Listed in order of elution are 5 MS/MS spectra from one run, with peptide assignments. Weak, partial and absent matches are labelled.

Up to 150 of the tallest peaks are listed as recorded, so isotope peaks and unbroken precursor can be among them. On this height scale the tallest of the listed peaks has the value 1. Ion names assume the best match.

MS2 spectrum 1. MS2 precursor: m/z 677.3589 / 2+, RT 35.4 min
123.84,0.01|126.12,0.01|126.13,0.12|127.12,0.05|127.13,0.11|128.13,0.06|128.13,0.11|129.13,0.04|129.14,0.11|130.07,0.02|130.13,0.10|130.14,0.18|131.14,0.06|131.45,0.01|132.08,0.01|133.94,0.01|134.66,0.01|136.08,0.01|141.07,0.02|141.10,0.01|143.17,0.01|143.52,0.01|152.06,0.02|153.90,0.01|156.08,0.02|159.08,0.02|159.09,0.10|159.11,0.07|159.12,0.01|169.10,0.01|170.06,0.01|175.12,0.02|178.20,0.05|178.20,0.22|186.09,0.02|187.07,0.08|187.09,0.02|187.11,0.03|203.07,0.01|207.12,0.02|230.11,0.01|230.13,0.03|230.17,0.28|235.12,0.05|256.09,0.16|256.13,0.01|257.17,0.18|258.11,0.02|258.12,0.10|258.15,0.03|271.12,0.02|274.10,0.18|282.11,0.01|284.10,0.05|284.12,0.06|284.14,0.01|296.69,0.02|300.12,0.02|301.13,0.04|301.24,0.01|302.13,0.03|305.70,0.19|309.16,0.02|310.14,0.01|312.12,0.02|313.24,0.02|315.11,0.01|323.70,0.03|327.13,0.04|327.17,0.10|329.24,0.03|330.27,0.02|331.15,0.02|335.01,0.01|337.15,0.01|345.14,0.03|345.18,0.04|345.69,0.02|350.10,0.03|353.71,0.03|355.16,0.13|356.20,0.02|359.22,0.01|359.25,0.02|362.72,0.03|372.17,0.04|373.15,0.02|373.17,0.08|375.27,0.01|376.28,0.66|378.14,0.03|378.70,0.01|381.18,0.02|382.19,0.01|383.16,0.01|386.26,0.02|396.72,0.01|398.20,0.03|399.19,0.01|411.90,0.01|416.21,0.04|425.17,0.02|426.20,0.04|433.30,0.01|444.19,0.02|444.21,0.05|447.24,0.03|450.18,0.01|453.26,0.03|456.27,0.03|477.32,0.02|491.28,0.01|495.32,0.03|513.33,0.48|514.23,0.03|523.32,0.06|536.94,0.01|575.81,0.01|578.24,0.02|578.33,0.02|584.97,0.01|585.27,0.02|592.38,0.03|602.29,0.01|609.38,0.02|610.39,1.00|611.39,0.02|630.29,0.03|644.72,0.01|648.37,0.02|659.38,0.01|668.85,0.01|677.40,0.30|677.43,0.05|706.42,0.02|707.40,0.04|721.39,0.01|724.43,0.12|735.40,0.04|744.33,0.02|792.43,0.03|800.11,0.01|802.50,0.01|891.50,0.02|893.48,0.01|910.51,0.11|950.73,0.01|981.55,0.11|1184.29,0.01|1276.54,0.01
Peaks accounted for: 126.12 = reporter, 126.13 = reporter, 127.12 = reporter, 127.13 = reporter, 128.13 = reporter, 128.13 = reporter, 129.13 = reporter, 129.14 = reporter, 130.13 = reporter, 130.14 = reporter, 131.14 = reporter, 159.08 = a2, 159.09 = imm. W, 159.11 = internal-SV-CO, 169.10 = internal-SV-H2O, 187.07 = b2, 187.11 = internal-SV, 203.07 = internal-DS, 207.12 = internal-PH-CO, 230.13 = internal-AW-CO, 230.17 = cleaved tag, 235.12 = internal-PH, 256.09 = b3-H2O, 258.12 = internal-AW, 258.15 = internal-SVA, 274.10 = b3, 284.12 = internal-DSV-H2O, 301.13 = internal-WN, 302.13 = internal-DSV, 345.18 = a4, 355.16 = b4-H2O, 359.25 = y1-NH3, 372.17 = internal-AWN, 373.17 = b4, 376.28 = y1, 416.21 = a5, 426.20 = b5-H2O, 444.21 = b5, 447.24 = y5-NH3++, 491.28 = y6++, 495.32 = y2-H2O, 513.33 = y2, 575.81 = y8-NH3++, 592.38 = y3-H2O, 602.29 = a6, 610.39 = y3, 611.39 = y3 iso1, 630.29 = b6, 668.85 = parent-NH3++, 706.42 = y4-H2O, 707.40 = y4-NH3, 724.43 = y4, 744.33 = b7, 893.48 = y5-NH3, 910.51 = y5, 981.55 = y6
Proposed peptide: ADSVAWNPHK[+229.1629] [99%]
PTMs: a TMT 6/10/11-plex tag on K10
Theoretical neutral mass: 1352.7040 Da

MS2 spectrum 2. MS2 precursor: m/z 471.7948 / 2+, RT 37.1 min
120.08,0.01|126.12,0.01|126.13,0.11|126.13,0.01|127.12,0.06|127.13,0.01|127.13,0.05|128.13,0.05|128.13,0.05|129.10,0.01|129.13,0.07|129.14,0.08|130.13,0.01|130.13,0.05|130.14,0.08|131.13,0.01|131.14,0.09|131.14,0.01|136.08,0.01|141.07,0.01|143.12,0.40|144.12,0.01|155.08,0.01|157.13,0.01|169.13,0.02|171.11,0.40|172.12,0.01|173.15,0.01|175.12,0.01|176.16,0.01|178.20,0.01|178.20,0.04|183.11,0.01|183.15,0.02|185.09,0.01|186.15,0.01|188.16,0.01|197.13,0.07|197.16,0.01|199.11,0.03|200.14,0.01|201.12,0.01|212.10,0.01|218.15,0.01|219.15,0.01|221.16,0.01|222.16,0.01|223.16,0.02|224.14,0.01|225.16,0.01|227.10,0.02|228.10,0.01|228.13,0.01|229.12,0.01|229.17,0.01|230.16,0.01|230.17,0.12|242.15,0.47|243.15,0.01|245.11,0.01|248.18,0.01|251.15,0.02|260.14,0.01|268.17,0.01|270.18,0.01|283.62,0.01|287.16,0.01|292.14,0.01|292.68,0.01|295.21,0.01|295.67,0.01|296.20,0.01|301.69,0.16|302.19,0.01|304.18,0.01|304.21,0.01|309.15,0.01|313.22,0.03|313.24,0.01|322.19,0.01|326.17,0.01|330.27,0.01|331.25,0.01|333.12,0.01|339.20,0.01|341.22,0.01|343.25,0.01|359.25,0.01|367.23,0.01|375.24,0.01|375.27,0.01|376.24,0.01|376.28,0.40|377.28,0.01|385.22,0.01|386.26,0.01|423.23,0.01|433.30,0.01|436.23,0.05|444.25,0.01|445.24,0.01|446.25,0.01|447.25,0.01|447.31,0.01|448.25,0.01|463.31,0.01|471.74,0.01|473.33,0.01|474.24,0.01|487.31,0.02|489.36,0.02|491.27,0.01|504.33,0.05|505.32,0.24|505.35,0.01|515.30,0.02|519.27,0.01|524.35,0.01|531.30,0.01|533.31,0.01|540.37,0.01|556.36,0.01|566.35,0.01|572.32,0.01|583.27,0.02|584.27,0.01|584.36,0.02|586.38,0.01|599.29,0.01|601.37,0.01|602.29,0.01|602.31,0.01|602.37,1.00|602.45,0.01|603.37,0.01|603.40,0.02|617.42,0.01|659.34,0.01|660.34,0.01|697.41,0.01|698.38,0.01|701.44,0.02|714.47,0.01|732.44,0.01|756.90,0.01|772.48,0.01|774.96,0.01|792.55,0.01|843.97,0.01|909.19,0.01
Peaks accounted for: 126.12 = reporter, 126.13 = reporter, 126.13 = reporter, 127.12 = reporter, 127.13 = reporter, 127.13 = reporter, 128.13 = reporter, 128.13 = reporter, 129.13 = reporter, 129.14 = reporter, 130.13 = reporter, 130.13 = reporter, 130.14 = reporter, 131.13 = reporter, 131.14 = reporter, 131.14 = reporter, 143.12 = a2, 144.12 = a2 iso1, 169.13 = internal-VP-CO, 171.11 = b2, 172.12 = b2 iso1, 197.13 = internal-VP, 199.11 = internal-PE-CO, 224.14 = b3-H2O, 227.10 = internal-PE, 230.17 = cleaved tag, 242.15 = b3, 243.15 = b3 iso1, 268.17 = internal-AVP, 313.22 = a4, 326.17 = internal-VPE, 341.22 = b4, 359.25 = y1-NH3, 376.28 = y1, 377.28 = y1 iso1, 487.31 = y2-H2O, 505.32 = y2, 584.36 = y3-H2O, 602.37 = y3, 603.37 = y3 iso1, 701.44 = y4, 772.48 = y5
Proposed peptide: GIAVPEK[+229.1629] [99%]
PTMs: a TMT 6/10/11-plex tag on K7
Theoretical neutral mass: 941.5749 Da

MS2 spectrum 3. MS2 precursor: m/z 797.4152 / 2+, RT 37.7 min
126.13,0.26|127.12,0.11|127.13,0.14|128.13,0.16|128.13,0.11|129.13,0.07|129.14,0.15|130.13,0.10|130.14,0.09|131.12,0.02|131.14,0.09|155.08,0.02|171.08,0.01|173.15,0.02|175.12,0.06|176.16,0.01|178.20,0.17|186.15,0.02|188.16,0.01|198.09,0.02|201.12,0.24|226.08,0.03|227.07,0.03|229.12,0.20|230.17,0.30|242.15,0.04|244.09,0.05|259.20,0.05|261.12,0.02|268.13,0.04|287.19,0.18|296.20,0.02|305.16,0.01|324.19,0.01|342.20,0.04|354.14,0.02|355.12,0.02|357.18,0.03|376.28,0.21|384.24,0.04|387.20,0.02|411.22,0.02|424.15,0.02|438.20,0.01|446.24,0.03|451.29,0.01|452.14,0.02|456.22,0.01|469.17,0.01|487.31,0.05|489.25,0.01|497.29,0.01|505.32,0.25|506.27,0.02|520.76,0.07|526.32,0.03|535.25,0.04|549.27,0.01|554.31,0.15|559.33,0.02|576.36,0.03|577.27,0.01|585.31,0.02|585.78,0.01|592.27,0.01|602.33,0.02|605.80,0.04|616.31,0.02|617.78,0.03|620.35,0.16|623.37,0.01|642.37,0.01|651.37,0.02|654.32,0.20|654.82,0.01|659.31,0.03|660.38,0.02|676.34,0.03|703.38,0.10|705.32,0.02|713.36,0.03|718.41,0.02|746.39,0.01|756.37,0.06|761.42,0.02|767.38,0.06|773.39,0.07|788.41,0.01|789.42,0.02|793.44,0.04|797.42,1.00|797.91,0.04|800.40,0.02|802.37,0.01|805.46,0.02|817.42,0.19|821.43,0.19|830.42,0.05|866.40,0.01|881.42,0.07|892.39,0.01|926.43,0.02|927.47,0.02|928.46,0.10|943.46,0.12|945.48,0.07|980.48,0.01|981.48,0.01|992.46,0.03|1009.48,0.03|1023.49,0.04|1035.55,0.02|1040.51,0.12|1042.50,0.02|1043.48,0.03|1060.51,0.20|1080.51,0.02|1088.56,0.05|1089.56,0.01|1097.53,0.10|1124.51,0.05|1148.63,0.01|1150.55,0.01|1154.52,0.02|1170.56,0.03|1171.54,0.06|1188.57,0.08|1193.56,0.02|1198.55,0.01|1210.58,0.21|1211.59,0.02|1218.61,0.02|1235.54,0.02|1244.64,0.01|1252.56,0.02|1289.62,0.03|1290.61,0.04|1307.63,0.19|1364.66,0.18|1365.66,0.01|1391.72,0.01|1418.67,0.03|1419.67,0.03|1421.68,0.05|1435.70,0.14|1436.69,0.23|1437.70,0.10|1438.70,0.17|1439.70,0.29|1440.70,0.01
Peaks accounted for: 126.13 = reporter, 127.12 = reporter, 127.13 = reporter, 128.13 = reporter, 128.13 = reporter, 129.13 = reporter, 129.14 = reporter, 130.13 = reporter, 130.14 = reporter, 131.14 = reporter, 175.12 = y1, 230.17 = cleaved tag, 259.20 = a1, 268.13 = internal-PP[+15.9949]G, 287.19 = b1, 305.16 = y2-NH3, 384.24 = b2, 387.20 = y7++, 438.20 = internal-P[+15.9949]GPP[+15.9949]G, 489.25 = y4-NH3, 497.29 = b3, 506.27 = y4, 520.76 = y10++, 526.32 = a4, 535.25 = internal-PP[+15.9949]GPP[+15.9949]G, 549.27 = y11++, 554.31 = b4, 605.80 = y12++, 623.37 = a5, 651.37 = b5, 654.32 = y13++, 654.82 = y13++ iso1, 659.31 = y6-NH3, 676.34 = y6, 756.37 = y7-NH3, 773.39 = y7, 788.41 = parent-H2O++, 793.44 = a7, 797.42 = parent++, 797.91 = parent++ iso1, 821.43 = b7, 830.42 = y8, 926.43 = y9-NH3, 943.46 = y9, 1023.49 = y10-NH3, 1040.51 = y10, 1080.51 = y11-NH3, 1088.56 = b10, 1089.56 = b10 iso1, 1097.53 = y11, 1193.56 = y12-NH3, 1210.58 = y12, 1211.59 = y12 iso1, 1289.62 = y13-H2O, 1290.61 = y13-NH3, 1307.63 = y13
Proposed peptide: [+229.1629]-GPP[+15.9949]GPP[+15.9949]GPP[+15.9949]GPSFR [75%]

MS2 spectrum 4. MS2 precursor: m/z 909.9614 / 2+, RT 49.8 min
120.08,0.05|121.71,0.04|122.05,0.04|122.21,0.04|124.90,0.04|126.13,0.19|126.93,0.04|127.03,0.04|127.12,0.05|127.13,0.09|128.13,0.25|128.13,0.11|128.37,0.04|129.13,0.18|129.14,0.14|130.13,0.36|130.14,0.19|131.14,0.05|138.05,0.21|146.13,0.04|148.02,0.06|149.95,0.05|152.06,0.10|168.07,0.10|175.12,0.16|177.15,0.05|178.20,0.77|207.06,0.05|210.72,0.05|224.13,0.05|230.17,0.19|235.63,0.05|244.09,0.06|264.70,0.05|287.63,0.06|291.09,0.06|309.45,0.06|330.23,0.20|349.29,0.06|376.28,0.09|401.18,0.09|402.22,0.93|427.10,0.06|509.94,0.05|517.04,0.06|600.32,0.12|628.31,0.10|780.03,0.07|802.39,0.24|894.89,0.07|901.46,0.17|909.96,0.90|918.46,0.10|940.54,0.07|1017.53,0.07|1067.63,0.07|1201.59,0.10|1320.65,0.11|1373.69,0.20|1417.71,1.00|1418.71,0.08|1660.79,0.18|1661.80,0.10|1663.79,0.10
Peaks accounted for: 126.13 = reporter, 127.12 = reporter, 127.13 = reporter, 128.13 = reporter, 128.13 = reporter, 129.13 = reporter, 129.14 = reporter, 130.13 = reporter, 130.14 = reporter, 131.14 = reporter, 175.12 = y1, 230.17 = cleaved tag, 244.09 = internal-NE, 401.18 = y3-NH3, 402.22 = b2, 600.32 = b4, 628.31 = internal-PTW[+15.9949]VQ, 802.39 = b5, 901.46 = b6, 909.96 = parent++, 918.46 = y8, 1017.53 = y9, 1201.59 = y10-H2O, 1320.65 = y11, 1417.71 = y12, 1418.71 = y12 iso1
Proposed peptide: [+229.1629]-GDPTW[+15.9949]VQSTIANER [40%]

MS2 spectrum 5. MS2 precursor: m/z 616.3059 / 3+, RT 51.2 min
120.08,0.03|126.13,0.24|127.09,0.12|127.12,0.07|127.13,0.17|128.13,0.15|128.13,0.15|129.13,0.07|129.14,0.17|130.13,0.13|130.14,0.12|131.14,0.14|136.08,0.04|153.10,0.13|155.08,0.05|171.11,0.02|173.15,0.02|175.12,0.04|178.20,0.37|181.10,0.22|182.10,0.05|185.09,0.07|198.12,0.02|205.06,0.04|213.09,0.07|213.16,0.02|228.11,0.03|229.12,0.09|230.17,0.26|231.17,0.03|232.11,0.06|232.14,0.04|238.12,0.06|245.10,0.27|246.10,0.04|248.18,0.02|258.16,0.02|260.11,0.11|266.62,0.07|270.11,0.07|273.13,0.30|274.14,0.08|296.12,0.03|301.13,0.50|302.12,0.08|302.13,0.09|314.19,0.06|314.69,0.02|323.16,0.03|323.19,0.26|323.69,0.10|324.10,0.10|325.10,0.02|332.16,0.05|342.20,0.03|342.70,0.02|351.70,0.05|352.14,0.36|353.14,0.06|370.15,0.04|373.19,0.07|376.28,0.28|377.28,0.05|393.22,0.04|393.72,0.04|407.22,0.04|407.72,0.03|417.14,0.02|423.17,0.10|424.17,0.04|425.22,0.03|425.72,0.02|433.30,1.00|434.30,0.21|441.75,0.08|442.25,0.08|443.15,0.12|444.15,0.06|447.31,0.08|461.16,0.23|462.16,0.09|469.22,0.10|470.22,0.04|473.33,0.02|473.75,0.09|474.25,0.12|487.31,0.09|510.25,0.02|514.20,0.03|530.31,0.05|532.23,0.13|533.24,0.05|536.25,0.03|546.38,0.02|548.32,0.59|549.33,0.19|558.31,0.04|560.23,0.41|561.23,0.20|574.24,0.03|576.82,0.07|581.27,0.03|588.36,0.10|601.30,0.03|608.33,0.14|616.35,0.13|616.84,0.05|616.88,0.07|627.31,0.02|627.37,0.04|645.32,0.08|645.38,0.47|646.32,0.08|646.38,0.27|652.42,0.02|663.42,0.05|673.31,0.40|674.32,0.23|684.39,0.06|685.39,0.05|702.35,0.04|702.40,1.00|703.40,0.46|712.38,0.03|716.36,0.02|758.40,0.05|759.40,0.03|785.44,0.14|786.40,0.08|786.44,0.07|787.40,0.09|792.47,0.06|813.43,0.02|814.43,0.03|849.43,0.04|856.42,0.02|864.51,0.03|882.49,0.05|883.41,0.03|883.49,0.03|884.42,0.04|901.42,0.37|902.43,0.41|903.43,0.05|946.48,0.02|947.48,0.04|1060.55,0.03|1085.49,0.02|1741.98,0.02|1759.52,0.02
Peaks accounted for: 126.13 = reporter, 127.09 = internal-GP-CO, 127.12 = reporter, 127.13 = reporter, 128.13 = reporter, 128.13 = reporter, 129.13 = reporter, 129.14 = reporter, 130.13 = reporter, 130.14 = reporter, 131.14 = reporter, 136.08 = imm. Y, 155.08 = internal-GP, 185.09 = internal-DP-CO, 205.06 = internal-M[+15.9949]G, 213.09 = internal-DP, 213.16 = internal-VI, 229.12 = internal-LD, 230.17 = cleaved tag, 231.17 = cleaved tag iso1, 232.11 = internal-C[+57.0215]V-CO, 245.10 = internal-PM[+15.9949], 246.10 = internal-PM[+15.9949] iso1, 260.11 = internal-C[+57.0215]V, 270.11 = internal-GPD, 273.13 = a2, 274.14 = a2 iso1, 301.13 = b2, 302.12 = internal-PM[+15.9949]G, 302.13 = b2 iso1, 314.19 = y4-H2O++, 314.69 = y4-H2O++ iso1, 323.19 = y4++, 323.69 = y4++ iso1, 324.10 = internal-YC[+57.0215], 325.10 = internal-YC[+57.0215] iso1, 342.20 = internal-ILD, 342.70 = y5-H2O++, 351.70 = y5++, 373.19 = internal-C[+57.0215]VI, 376.28 = y1, 377.28 = y1 iso1, 393.22 = y6-CH4SO++, 393.72 = y6-CH4SO++ iso1, 417.14 = internal-DPM[+15.9949]G, 423.17 = internal-YC[+57.0215]V, 424.17 = internal-YC[+57.0215]V iso1, 425.22 = y6++, 425.72 = y6++ iso1, 433.30 = y2, 434.30 = y2 iso1, 441.75 = y7-CH4SO++, 442.25 = y7-CH4SO++ iso1, 443.15 = b3-H2O, 444.15 = b3-H2O iso1, 461.16 = b3, 462.16 = b3 iso1, 473.75 = y7++, 514.20 = internal-PM[+15.9949]GPD, 530.31 = y3-H2O, 532.23 = a4, 533.24 = a4 iso1, 536.25 = internal-YC[+57.0215]VI, 548.32 = y3, 549.33 = y3 iso1, 560.23 = b4, 561.23 = b4 iso1, 627.37 = y4-H2O, 645.32 = a5, 645.38 = y4, 646.38 = y4 iso1, 673.31 = b5, 674.32 = b5 iso1, 684.39 = y5-H2O, 685.39 = y5-H2O iso1, 702.40 = y5, 703.40 = y5 iso1, 758.40 = a6, 785.44 = y6-CH4SO, 786.40 = b6, 786.44 = y6-CH4SO iso1, 849.43 = y6, 882.49 = y7-CH4SO, 883.41 = b7-H2O, 883.49 = y7-CH4SO iso1, 901.42 = b7, 902.43 = b7 iso1, 903.43 = b7 iso2, 946.48 = y7
Proposed peptide: HYC[+57.0215]VILDPM[+15.9949]GPDGK[+229.1629] [99%]
PTMs: carbamidomethylation on C3, oxidation on M9 and a TMT 6/10/11-plex tag on K14
Theoretical neutral mass: 1845.8956 Da

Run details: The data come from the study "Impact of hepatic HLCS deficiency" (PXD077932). Biological source: Mus musculus. Liver lysed in 8 M urea/TEAB, digested with LysC and trypsin, TMT 10-plex labelled, basic pH reverse-phase fractionation into 24 fractions, each run 2 h on Easy nLC 1200 with Orbitrap Fusion Lumos, HCD MS2. Protease used: trypsin. Fragment spectra were generated by HCD and measured on Orbitrap Fusion Lumos.